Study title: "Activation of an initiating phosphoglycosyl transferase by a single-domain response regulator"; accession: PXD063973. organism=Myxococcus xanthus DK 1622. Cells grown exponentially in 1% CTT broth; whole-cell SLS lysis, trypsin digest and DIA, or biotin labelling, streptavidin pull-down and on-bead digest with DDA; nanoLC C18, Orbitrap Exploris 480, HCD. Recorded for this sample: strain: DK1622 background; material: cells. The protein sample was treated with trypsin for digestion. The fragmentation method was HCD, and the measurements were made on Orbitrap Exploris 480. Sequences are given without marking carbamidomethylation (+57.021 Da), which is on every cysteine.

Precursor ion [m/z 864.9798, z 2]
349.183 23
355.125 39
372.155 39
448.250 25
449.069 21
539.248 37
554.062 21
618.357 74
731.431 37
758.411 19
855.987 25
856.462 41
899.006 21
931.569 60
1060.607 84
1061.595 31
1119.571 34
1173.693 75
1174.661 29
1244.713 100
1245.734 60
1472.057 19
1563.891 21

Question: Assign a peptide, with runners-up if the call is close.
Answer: QDQLALESLLGLVSSR - firm, 99%

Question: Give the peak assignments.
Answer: {"349.183": "y3", "355.125": "b3-NH3", "372.155": "b3", "448.250": "y4", "539.248": "b5-NH3", "618.357": "y6", "731.431": "y7", "855.987": "prec-H2O++", "856.462": "prec-NH3++", "931.569": "y9", "1060.607": "y10", "1173.693": "y11", "1244.713": "y12"}

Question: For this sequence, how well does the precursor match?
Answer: theoretical_mz=864.9782; error=+1.9 ppm.

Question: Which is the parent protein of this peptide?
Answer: DNA-binding regulatory protein (MXAN_1709, Q1DBL3), residues 272 to 287.

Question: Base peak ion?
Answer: The peak at m/z 1244.713 is y12: the last 12 residues (ALESLLGLVSSR), charge 1+.

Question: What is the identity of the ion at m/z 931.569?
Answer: The ion y9 accounts for m/z 931.569: the last 9 residues (SLLGLVSSR), charge 1+.